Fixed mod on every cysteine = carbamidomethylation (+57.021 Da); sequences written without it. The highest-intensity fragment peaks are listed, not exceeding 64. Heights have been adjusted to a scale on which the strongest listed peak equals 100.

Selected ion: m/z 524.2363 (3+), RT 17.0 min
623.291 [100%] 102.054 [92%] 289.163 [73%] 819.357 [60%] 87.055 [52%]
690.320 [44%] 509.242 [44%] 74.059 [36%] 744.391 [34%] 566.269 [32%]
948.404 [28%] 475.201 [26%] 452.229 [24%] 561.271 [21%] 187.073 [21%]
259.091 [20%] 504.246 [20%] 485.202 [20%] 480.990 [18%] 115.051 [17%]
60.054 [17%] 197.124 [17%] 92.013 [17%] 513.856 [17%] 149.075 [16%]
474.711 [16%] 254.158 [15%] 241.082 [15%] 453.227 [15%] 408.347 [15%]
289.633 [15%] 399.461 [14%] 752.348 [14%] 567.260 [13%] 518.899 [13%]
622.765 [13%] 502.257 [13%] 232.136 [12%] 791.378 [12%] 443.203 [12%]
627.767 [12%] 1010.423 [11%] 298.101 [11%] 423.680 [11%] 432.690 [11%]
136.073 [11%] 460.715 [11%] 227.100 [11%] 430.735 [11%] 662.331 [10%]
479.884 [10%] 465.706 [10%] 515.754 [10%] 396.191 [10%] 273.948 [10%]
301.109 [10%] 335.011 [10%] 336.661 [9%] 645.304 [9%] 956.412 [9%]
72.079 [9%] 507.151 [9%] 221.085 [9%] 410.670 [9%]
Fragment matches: [(623.291, "y7"), (102.054, "imm(E)"), (289.163, "y3"), (819.357, "b7"), (690.320, "b6"), (509.242, "y5"), (566.269, "y6"), (948.404, "b8"), (452.229, "y4"), (561.271, "b5"), (474.711, "b8^2"), (254.158, "b2"), (232.136, "y2"), (1010.423, "y10"), (136.073, "imm(Y)"), (465.706, "b8-H2O^2"), (336.661, "b6-H2O^2")]
Sequences that fit:
- RPSYGEEEGGGYGGR | 99%
Modifications: none | Molecular formula: C65H95N21O25 | Share of listed intensity explained: 46% | Backbone bonds with an ion: 10 of 14 | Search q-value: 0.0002 | Measured neutral mass: 1569.687 Da | Order not fixed by the main ion series: R1-P2, S3-G5, G14-R15

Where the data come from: The biological material was derived from Morus alba. Experimental condition: material: suspension culture cells; extract: total protein, phenol extraction, tryptic digest. Digest: trypsin. Mass spectrometer: 6550 iFunnel Q-TOF LC/MS. Fragmentation method: CID.